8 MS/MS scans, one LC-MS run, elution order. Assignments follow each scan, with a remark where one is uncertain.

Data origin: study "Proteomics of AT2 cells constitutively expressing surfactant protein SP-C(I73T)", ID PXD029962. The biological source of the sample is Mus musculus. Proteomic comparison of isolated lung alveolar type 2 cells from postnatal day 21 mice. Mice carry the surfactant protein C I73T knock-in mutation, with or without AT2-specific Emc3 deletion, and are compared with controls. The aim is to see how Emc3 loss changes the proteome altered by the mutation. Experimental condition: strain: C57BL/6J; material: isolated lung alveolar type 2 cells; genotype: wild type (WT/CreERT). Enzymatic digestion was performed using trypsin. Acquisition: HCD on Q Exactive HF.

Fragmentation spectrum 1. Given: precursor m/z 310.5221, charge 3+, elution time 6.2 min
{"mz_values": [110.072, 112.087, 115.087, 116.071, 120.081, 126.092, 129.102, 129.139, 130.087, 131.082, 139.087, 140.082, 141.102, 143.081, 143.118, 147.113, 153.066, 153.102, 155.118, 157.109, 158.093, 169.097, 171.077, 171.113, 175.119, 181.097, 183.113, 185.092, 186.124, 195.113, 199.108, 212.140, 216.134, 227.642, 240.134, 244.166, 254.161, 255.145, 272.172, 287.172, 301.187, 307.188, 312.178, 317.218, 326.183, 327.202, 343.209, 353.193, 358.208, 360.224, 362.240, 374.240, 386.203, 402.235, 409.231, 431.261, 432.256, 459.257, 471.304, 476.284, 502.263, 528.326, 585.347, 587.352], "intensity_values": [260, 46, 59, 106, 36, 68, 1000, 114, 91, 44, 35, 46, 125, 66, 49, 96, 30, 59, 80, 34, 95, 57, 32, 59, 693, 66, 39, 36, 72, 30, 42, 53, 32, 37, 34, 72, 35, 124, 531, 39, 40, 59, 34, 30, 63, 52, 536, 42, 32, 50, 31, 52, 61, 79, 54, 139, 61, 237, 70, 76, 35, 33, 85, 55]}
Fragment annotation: nothing assigned
Suggested sequence: no peptide assigned

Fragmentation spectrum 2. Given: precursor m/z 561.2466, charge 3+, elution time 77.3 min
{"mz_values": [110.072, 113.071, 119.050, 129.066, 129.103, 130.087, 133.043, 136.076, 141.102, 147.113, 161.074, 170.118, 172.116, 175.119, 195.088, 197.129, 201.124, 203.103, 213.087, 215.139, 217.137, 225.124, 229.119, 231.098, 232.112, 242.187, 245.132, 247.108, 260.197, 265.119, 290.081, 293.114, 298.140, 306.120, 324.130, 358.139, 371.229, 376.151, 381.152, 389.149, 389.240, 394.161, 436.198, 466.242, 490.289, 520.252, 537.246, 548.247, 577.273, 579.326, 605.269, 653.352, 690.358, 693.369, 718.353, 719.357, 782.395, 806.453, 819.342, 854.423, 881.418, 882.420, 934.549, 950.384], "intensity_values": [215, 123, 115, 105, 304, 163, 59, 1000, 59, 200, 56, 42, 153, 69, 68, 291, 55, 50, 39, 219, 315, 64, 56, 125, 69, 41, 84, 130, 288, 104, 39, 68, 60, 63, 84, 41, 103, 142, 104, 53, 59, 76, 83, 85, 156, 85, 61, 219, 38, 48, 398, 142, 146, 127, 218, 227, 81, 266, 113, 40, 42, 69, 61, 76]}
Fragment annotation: C(cam) immonium (133.043), y1 (175.119), a2 (217.137), b2 (245.132), y3 (436.198), y4 (537.246), y7 (819.342), y8 (950.384)
Suggested sequence: MIVEC(+57.02)VMNN(-17.03)ATC(+57.02)TR (prob. 20%); or MIVEC(+57.02)VMN(-17.03)NATC(+57.02)TR (prob. 20%)

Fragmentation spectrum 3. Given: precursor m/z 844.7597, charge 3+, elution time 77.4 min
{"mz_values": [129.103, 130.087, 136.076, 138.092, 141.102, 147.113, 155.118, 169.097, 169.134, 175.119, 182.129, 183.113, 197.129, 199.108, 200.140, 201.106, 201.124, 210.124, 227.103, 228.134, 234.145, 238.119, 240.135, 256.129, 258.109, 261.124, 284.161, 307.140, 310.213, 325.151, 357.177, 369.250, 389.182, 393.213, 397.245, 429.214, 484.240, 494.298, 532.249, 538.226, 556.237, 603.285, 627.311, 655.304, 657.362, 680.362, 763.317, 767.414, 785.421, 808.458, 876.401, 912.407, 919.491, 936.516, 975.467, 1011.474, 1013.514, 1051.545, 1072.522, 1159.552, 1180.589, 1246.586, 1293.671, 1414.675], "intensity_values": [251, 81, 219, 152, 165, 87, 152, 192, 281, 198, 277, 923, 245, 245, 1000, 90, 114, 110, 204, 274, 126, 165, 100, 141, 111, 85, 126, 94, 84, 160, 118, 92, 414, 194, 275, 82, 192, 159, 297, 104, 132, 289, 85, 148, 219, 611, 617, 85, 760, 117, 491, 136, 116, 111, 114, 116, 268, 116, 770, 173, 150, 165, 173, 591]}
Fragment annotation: y1-H2O (129.103), y1-NH3 (130.087), Y immonium (136.076), y1 (147.113), y3++ (199.108), a2 (200.140), b2-H2O (210.124), b2 (228.134), y2 (234.145), internal PVS (284.161), internal VQE (357.177), y4 (484.240), internal PEGGSQ (556.237), a7 (627.311), b7 (655.304), y6 (680.362), y7 (808.458), y8-NH3 (919.491), y8 (936.516), y9 (1051.545), y10 (1180.589), y11 (1293.671)
Suggested sequence: QVPEGGSQVQEVLEDQKPVSYSK with an M+1 precursor (prob. 45%); or QVPEGGSQ(+0.98)VQEVLEDQKPVSYSK (prob. 20%); or QVPEGGSQVQ(+0.98)EVLEDQKPVSYSK (prob. 20%)

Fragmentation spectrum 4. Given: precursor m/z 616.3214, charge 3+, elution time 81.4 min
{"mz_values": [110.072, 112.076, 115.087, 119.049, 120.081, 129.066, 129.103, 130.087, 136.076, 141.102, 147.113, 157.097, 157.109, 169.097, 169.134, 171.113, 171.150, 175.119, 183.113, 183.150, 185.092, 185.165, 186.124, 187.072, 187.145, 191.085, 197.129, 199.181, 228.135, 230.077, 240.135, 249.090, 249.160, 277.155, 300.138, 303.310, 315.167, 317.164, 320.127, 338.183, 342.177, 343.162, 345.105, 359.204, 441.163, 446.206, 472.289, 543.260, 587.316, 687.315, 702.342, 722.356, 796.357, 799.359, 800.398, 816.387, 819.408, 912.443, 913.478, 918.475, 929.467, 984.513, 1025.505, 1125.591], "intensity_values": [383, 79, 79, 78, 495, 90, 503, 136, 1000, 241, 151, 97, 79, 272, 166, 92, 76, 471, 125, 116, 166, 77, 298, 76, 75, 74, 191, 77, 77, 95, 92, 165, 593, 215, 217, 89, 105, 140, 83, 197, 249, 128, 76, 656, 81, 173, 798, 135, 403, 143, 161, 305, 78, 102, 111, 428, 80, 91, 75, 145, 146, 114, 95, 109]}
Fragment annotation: Y immonium (136.076), internal PS-CO (157.097), y1-H2O (157.109), internal PV-CO (169.134), y1 (175.119), internal PS (185.092), internal PV (197.129), y4-NH3++ (228.135), internal ND (230.077), a2 (249.160), b2 (277.155), internal K(+57.02)E (315.167), internal MK(+57.02) (317.164), y3-NH3 (342.177), y6-NH3++ (343.162), internal NDD (345.105), y3 (359.204), internal MK(+57.02)E (446.206), y4 (472.289), internal MK(+57.02)EP (543.260), y5 (587.316), y6 (702.342), b5 (722.356), y7-NH3 (799.359), y7 (816.387), b6 (819.408), y8-NH3 (912.443), b7 (918.475), y8 (929.467), y10 (1125.591)
Suggested sequence: YLMK(+57.02)EPVLNDDLPSR (prob. 60%); or YLMKE(+57.02)PVLNDDLPSR (prob. 5%)

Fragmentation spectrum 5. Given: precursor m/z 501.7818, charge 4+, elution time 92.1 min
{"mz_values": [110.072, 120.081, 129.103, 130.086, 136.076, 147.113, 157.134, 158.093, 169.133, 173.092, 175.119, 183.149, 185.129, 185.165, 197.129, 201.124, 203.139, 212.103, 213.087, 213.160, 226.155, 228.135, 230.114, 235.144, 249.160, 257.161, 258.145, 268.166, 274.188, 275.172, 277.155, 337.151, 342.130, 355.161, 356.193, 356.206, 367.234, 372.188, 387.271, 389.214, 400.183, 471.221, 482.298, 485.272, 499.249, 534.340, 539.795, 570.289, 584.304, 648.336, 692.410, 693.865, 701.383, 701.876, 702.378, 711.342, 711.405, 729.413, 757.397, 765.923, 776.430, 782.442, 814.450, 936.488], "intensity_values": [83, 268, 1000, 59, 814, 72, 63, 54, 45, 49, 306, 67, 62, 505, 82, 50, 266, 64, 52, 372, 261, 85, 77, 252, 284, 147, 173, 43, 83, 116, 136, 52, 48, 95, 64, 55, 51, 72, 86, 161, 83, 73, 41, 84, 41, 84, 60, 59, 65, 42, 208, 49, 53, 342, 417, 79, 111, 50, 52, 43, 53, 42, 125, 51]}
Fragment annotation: F immonium (120.081), Y immonium (136.076), y1-NH3 (158.093), y1 (175.119), a2 (249.160), y2-NH3 (257.161), y2 (274.188), b2 (277.155), y3 (387.271), y4 (534.340), y6 (692.410), y12++ (701.876), y12++ 13C (702.378), internal PLDRND (711.342), y13++ (765.923), y14++ (814.450)
Suggested sequence: IYVPKPLDRNDGTFLVR with an M+1 precursor (prob. 90%)
Modifications: none
Formula: C92H147N25O25
Cleavages seen: 9 of 16

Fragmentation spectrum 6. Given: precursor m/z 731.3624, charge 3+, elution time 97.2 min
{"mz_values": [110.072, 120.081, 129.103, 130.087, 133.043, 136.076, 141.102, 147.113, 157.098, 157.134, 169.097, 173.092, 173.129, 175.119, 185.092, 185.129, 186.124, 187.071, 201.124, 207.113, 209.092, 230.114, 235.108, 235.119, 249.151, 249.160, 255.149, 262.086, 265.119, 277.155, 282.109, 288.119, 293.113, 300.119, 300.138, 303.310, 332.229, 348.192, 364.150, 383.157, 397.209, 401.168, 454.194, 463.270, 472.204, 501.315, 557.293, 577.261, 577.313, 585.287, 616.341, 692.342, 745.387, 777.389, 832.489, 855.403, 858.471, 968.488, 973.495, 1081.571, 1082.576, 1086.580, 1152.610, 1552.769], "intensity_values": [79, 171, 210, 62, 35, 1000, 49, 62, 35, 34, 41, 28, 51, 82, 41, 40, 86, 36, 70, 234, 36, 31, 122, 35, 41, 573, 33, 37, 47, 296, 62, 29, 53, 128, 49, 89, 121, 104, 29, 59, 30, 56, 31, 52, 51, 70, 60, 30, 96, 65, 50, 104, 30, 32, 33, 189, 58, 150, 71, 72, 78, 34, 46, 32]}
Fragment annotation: y1-H2O (129.103), y1-NH3 (130.087), Y immonium (136.076), y1 (147.113), internal PS-CO (157.098), internal AL-CO (157.134), internal TA (173.092), internal PS (185.092), internal AL (185.129), internal YA-CO (207.113), internal YA (235.108), a2 (249.160), internal YE-CO (265.119), b2 (277.155), internal PSD-H2O (282.109), internal DTA (288.119), internal YE (293.113), internal PSD (300.119), y2 (332.229), b3 (348.192), internal AYE (364.150), internal PSDT (401.168), y3 (463.270), internal PSDTA (472.204), y4 (577.313), internal PSDTAL (585.287), y5 (692.342), y6 (855.403), y7 (968.488), y8 (1081.571), y8 13C (1082.576), y9 (1152.610), y13 (1552.769)
Suggested sequence: LYAYEPSDTALLYDNMK(+57.02)K (prob. 75%)

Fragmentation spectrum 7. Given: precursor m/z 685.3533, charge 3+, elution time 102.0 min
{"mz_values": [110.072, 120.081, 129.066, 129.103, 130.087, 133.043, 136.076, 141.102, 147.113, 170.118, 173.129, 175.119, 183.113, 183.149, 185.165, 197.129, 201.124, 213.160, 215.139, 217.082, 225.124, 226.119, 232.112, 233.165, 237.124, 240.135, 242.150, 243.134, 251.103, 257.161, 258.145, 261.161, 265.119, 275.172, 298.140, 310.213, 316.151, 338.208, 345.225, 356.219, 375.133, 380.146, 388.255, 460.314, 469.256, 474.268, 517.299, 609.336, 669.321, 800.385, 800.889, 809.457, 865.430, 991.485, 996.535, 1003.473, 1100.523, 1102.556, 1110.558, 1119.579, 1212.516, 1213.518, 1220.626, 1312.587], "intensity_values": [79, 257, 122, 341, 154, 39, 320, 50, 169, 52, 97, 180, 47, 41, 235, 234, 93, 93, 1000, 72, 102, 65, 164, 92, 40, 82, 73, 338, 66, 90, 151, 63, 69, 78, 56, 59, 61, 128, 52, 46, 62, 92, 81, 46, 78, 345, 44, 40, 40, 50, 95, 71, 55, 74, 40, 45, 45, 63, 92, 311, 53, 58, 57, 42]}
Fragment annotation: y1-H2O (129.103), y1-NH3 (130.087), Y immonium (136.076), y1 (147.113), internal VT-CO (173.129), internal VT-H2O (183.113), internal IV-CO (185.165), internal VT (201.124), internal IV (213.160), a2 (215.139), internal TD (217.082), b2-H2O (225.124), internal PQ (226.119), internal YT-CO (237.124), internal LQ (242.150), b2 (243.134), y2-H2O (257.161), y2-NH3 (258.145), internal YT (265.119), y2 (275.172), internal VTD-H2O (298.140), internal VTD (316.151), b3-H2O (338.208), b3 (356.219), internal TDY (380.146), y3 (388.255), y13++ (800.385), y13++ 13C (800.889), y9-NH3 (1102.556), y9 (1119.579), y10 (1220.626)
Suggested sequence: EIIVTDYTPQNLQELQK, carrying a sodium ion in place of a proton (+21.982 Da) at an undetermined site (prob. 90%)

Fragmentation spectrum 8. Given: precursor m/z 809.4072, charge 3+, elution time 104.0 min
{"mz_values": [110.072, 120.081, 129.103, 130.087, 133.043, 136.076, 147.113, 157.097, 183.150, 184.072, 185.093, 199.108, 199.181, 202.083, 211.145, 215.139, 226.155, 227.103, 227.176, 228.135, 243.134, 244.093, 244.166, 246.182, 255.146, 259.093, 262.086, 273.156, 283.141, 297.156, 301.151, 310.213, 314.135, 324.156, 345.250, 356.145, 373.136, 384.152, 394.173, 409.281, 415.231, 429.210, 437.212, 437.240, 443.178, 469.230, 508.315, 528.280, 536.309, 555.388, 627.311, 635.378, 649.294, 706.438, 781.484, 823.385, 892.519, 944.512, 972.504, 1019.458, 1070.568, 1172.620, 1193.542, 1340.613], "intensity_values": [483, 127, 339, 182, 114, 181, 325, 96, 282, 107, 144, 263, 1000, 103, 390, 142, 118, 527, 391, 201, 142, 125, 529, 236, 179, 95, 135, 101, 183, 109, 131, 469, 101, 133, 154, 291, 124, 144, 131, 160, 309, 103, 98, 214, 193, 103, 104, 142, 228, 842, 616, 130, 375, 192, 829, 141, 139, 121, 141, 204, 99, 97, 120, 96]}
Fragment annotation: y1-H2O (129.103), y1-NH3 (130.087), C(cam) immonium (133.043), y1 (147.113), b3-H2O (184.072), b3 (202.083), y2 (246.182), a4 (273.156), b4-H2O (283.141), b4 (301.151), internal PLV (310.213), internal PEP (324.156), y3 (345.250), internal Q(+0.98)PE (356.145), internal EDQ (373.136), internal PLVV (409.281), b5 (429.210), internal PEPL (437.240), b6 (528.280), internal PEPLV (536.309), y5 (555.388), internal PEPLVV (635.378), y7 (781.484), y8-H2O (892.519)
Suggested sequence: GGSVQVLEDQELTC(+57.02)Q(+0.98)PEPLVVK (prob. 65%); or GGSVQVLEDQ(+0.98)ELTC(+57.02)QPEPLVVK (prob. 20%)